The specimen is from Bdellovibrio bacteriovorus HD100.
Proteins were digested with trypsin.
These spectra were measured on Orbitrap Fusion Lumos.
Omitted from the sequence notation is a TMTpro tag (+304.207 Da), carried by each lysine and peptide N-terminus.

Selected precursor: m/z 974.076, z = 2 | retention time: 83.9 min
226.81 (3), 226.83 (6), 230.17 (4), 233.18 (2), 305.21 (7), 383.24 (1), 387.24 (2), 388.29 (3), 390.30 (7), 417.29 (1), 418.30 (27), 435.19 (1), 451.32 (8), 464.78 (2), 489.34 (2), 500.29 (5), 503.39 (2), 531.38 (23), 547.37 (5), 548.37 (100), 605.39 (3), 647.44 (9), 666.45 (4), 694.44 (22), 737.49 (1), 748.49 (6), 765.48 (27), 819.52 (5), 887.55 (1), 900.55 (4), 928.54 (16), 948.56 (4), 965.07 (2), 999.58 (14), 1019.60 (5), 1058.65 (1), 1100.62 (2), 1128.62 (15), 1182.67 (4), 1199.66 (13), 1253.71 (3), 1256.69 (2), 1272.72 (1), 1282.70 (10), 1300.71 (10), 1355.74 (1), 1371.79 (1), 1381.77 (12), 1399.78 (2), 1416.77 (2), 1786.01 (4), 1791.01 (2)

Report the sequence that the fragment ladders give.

For precursor m/z 974.076 and charge 2+: neutral mass 1946.137 Da.

y ladder, starting at 19.018 for water plus a proton, read from the C-terminus:
y1 451.32: +432.30 = K(+304.21)
y2 548.37: +97.05 = P
y3 647.44: +99.07 = V
y4 748.49: +101.05 = T
y5 819.52: +71.03 = A
y6 948.56: +129.04 = E
y7 1019.60: +71.04 = A
y8 1182.67: +163.07 = Y
y9 1253.71: +71.04 = A
y10 1416.77: +163.06 = Y
Remaining mass between the last y ion and MH+: 530.37 = maybe L/I + L/I, after taking off the terminal +304.21

We read the b series from the N-terminus, starting from a proton (1.007):
b1 418.30: +417.29 = L/I with the terminal +304.21
b2 531.38: +113.08 = L/I
b3 694.44: +163.06 = Y
b4 765.48: +71.04 = A
b5 928.54: +163.06 = Y
b6 999.58: +71.04 = A
b7 1128.62: +129.04 = E
b8 1199.66: +71.04 = A
b9 1300.71: +101.05 = T
b10 1399.78: +99.07 = V
From the final b ion to the full peptide (MH+, water subtracted): 529.35 = a gap that could be K(+304.21) + P

This spectrum was matched to LLYAYAEATVPK, which has a computed mass of 1946.137 Da. These steps cannot tell L from I.

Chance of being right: 99%
Peak identities:
305.21,whole tag
390.30,a1
418.30,b1
435.19,int AYAE
451.32,y1
503.39,a2
531.38,b2
548.37,y2
647.44,y3
666.45,a3
694.44,b3
737.49,a4
748.49,y4
765.48,b4
819.52,y5
900.55,a5
928.54,b5
948.56,y6
965.07,parent-H2O^2
999.58,b6
1019.60,y7
1100.62,a7
1128.62,b7
1182.67,y8
1199.66,b8
1253.71,y9
1272.72,a9
1282.70,b9-H2O
1300.71,b9
1371.79,a10
1381.77,b10-H2O
1399.78,b10
1416.77,y10